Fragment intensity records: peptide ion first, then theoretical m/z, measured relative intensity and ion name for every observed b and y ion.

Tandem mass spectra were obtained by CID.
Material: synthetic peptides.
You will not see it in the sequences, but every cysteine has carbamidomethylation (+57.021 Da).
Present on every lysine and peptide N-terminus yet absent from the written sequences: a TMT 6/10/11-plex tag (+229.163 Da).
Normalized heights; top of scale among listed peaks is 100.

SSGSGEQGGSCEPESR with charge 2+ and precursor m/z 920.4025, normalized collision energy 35
262.15	12	y2
317.20	9	b1
404.23	10	b2
461.26	9	b3
488.25	79	y4
489.70	15	y9++
548.29	14	b4
605.31	12	b5
617.29	6	y5
618.25	2	y11++
734.35	62	b6
777.32	9	y6
862.41	38	b7
864.35	12	y7
921.37	1	y8
976.45	16	b9
978.39	37	y9
1063.49	15	b10
1106.45	37	y10
1223.52	16	b11
1235.50	6	y11
1292.52	16	y12
1352.56	100	b12
1379.55	8	y13
1436.57	14	y14
1449.61	1	b13
1523.60	19	y15
1578.65	33	b14
1665.69	11	b15

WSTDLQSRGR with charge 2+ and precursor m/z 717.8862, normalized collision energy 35
232.14	15	y2
388.24	31	y3
416.25	77	b1
475.27	23	y4
503.28	38	b2
602.32	38	b8++
603.33	31	y5
604.33	46	b3
630.83	100	b9++
719.36	23	b4
831.44	23	y7
832.44	23	b5
932.49	15	y8
960.50	46	b6
1019.52	23	y9
1203.63	15	b8
1260.65	38	b9

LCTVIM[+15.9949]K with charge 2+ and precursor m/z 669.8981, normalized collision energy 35
343.25	74	b1
368.24	3	y4++
376.28	100	y1
418.76	1	y5++
498.77	7	y6++
503.28	33	b2
523.31	30	y2
604.33	64	b3
636.40	61	y3
703.40	57	b4
735.46	34	y4
816.49	57	b5
836.51	25	y5
963.52	34	b6
996.54	45	y6

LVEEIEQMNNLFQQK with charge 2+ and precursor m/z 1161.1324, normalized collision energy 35
343.25	18	b1
376.28	19	y1
442.32	26	b2
504.33	28	y2
571.37	50	b3
626.34	2	y8++
632.39	34	y3
700.41	96	b4
754.89	1	y10++
779.46	71	y4
813.49	83	b5
875.95	5	y12++
892.55	34	y5
942.53	100	b6
990.01	11	y14++
1006.59	46	y6
1070.59	89	b7
1120.63	84	y7
1201.63	47	b8
1251.67	61	y8
1315.68	30	b9
1379.73	59	y9
1429.72	27	b10
1508.77	76	y10
1542.80	62	b11
1621.86	23	y11
1689.87	34	b12
1750.90	19	y12
1817.93	18	b13
1879.94	14	y13
1945.99	14	b14
1979.01	6	y14

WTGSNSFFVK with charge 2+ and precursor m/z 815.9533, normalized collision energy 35
376.28	100	y1
416.25	54	b1
475.34	46	y2
517.30	30	b2
574.32	15	b3
622.41	54	y3
661.35	14	b4
769.48	32	y4
775.39	34	b5
856.51	35	y5
862.43	29	b6
970.56	23	y6
1009.49	40	b7
1057.59	15	y7
1114.61	53	y8
1156.56	58	b8
1215.66	94	y9
1255.63	73	b9

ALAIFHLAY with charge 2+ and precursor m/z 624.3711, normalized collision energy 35
441.77	100	b6++
485.33	3	b3
498.32	82	b7++
503.26	3	y4
533.83	67	b8++
598.41	9	b4
650.33	2	y5
745.48	35	b5
882.54	6	b6

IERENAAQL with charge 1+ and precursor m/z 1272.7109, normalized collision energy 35
472.30	18	b2
628.40	19	b3
757.44	23	b4
801.42	100	y7
871.48	22	b5
930.46	8	y8
942.52	14	b6
1013.56	27	b7
1141.62	70	b8

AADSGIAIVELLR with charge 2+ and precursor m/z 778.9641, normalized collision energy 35
288.20	1	y2
301.21	9	b1
372.24	8	b2
401.29	12	y3
463.81	1	y8++
487.27	69	b3
492.32	2	y9++
530.33	3	y4
574.30	7	b4
628.86	1	y12++
629.40	8	y5
631.32	18	b5
742.48	10	y6
744.41	21	b6
813.52	16	y7
815.45	35	b7
926.60	5	y8
928.53	25	b8
983.62	13	y9
1027.60	12	b9
1070.66	100	y10
1156.64	21	b10
1185.68	13	y11
1256.72	18	y12
1269.73	8	b11
1382.81	10	b12

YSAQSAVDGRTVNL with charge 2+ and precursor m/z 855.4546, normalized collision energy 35
393.23	9	b1
480.27	8	b2
551.30	8	b3
602.36	1	y5
615.83	1	y12++
632.83	10	b10++
659.38	100	y6
679.36	15	b4
683.35	4	b11++
732.89	12	b12++
766.39	9	b5
774.41	7	y7
789.91	11	b13++
837.43	11	b6
873.48	5	y8
936.50	16	b7
944.52	6	y9
1031.55	11	y10
1051.53	96	b8
1108.55	3	b9
1159.61	5	y11
1230.64	8	y12
1317.68	15	y13

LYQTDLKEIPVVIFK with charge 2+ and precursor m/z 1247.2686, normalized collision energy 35
376.28	23	y1
506.32	3	b2
523.34	31	y2
634.38	3	b3
636.43	27	y3
660.90	6	b7++
725.42	8	b8++
735.42	14	b4
766.00	1	y9++
781.96	24	b9++
822.55	40	y10++
830.49	7	b10++
834.57	11	y5
850.45	55	b5
880.02	33	b11++
929.56	31	b12++
930.58	15	y12++
931.62	85	y6
963.53	15	b6
986.10	26	b13++
994.61	7	y13++
1044.70	45	y7
1059.63	32	b14++
1076.15	24	y14++
1173.74	44	y8
1320.79	22	b7
1449.84	47	b8
1531.00	14	y9
1562.92	100	b9
1644.09	41	y10
1659.97	2	b10
1759.04	28	b11
1858.11	18	b12
1860.16	12	y12
1971.19	23	b13
1988.22	3	y13

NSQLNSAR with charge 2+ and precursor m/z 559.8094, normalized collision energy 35
175.12	47	y1
246.16	19	y2
333.19	10	y3
344.21	43	b1
388.21	9	y7++
431.25	57	b2
447.23	34	y4
672.39	90	b4
688.37	26	y6
775.41	61	y7
786.43	76	b5
873.46	61	b6
944.50	100	b7

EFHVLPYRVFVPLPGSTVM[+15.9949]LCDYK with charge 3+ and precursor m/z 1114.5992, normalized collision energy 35
359.21	7	b1
376.28	57	y1
506.28	21	b2
539.34	71	y2
558.31	7	b7++
636.36	29	b8++
637.82	14	y8++
643.34	50	b3
654.37	21	y3
681.34	14	y9++
685.89	21	b9++
742.41	50	b4
758.37	57	y11++
759.43	57	b10++
808.96	100	b11++
814.40	43	y4
855.49	79	b5
857.49	50	b12++
863.44	36	y13++
912.98	43	y14++
914.03	71	b13++
927.48	50	y5
952.55	29	b6
962.56	21	b14++
986.51	36	y15++
991.07	43	b15++
1034.58	21	b16++
1036.04	43	y16++
1074.52	64	y6
1085.11	93	b17++
1134.64	21	b18++
1173.58	21	y7
1195.63	14	y18++
1208.16	14	b19++
1244.15	43	y19++
1264.70	29	b20++
1271.71	7	b8
1274.63	14	y8
1300.69	29	y20++
1344.72	14	b21++
1350.23	29	y21++
1361.66	21	y9
1370.78	57	b9
1402.23	21	b22++
1418.69	29	y10
1483.76	29	b23++
1492.29	21	y23++
1515.74	29	y11
1517.85	21	b10
1616.92	36	b11
1628.82	7	y12
1725.88	14	y13
1827.05	29	b13
1981.13	14	b15